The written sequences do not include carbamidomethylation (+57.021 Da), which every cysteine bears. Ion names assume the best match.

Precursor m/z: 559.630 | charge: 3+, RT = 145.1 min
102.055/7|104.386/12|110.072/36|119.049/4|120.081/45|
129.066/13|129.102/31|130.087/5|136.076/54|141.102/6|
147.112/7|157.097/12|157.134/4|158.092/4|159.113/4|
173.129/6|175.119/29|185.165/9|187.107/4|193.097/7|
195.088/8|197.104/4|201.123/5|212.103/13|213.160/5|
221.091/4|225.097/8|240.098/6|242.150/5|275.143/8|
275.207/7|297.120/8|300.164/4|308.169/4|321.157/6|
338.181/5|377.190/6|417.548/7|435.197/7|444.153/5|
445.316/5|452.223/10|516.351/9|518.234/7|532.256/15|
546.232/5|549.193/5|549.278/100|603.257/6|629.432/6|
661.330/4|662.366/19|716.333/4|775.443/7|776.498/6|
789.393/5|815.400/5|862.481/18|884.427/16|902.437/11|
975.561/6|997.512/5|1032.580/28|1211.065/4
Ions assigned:
175.119 → y1
338.181 → y2
452.223 → y3
549.278 → y4
275.143 → y4^2
662.366 → y5
775.443 → y6
862.481 → y7
975.561 → y8
1032.580 → y9
789.393 → y14^2
157.097 → b2
815.400 → b8
902.437 → b9
158.092 → y1-NH3
321.157 → y2-NH3
435.197 → y3-NH3
532.256 → y4-NH3
884.427 → b9-H2O
997.512 → b10-H2O
129.102 → a2
173.129 → internal LS-CO
193.097 → internal GY-CO
195.088 → internal HG
197.104 → internal SH-CO
201.123 → internal LS
212.103 → internal PN
221.091 → internal GY
225.097 → internal SH
308.169 → internal HGL
110.072 → imm H
136.076 → imm Y
Candidate peptides:
  VGYTSHGLSILPNYR, very high
Modifications: none
Formula: C76H117N21O22
Share of listed intensity explained: 68%
Cleavages seen: 11 of 14
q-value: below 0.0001
Source protein: Malate/L-lactate dehydrogenase (L490_4348, A0ABR4RLL8)
Location: 39-53
Protein's organism: Bordetella bronchiseptica
Neutral mass: 1675.868 Da
Residues the ladder does not order: Y3-H6
Another precursor seems to contribute: EQGM[Oxidation]SYSVFIAGLKK, charge 3, m/z 558.62; its peaks: y1 147.112, y2 275.207, y4 445.316, y5 516.351, b5 549.193, y6 629.432, y7 776.498

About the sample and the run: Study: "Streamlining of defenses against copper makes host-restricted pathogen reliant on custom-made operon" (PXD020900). Source organism: Bordetella bronchiseptica. Peptides were produced with trypsin as the protease. Instrument = Q Exactive.